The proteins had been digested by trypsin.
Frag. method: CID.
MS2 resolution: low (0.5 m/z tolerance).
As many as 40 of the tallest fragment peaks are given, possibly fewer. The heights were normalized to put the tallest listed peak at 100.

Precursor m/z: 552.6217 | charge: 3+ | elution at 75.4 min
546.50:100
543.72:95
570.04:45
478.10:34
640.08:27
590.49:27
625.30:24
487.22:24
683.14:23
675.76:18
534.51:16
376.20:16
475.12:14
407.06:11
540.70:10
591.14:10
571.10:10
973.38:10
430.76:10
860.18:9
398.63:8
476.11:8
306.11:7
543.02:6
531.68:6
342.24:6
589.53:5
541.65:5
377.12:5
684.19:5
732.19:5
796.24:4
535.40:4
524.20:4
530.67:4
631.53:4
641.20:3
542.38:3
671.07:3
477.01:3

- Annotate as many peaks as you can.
  306.11 (y2); 407.06 (y3); 570.04 (y4); 683.14 (y5); 342.24 (y5++); 796.24 (y6); 398.63 (y6++); 860.18 (b6); 430.76 (b6++); 973.38 (b7); 487.22 (b7++); 543.72 (b8++); 625.30 (b9++); 675.76 (b10++); 732.19 (b11-H2O++); 478.10 (y8++ or b7-H2O++); 546.50 (precursor-H2O+++); 571.10 (y4 isotope)

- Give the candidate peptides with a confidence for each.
  [TMT6plex]-LEDDGTLLYTMR - near certain, 99%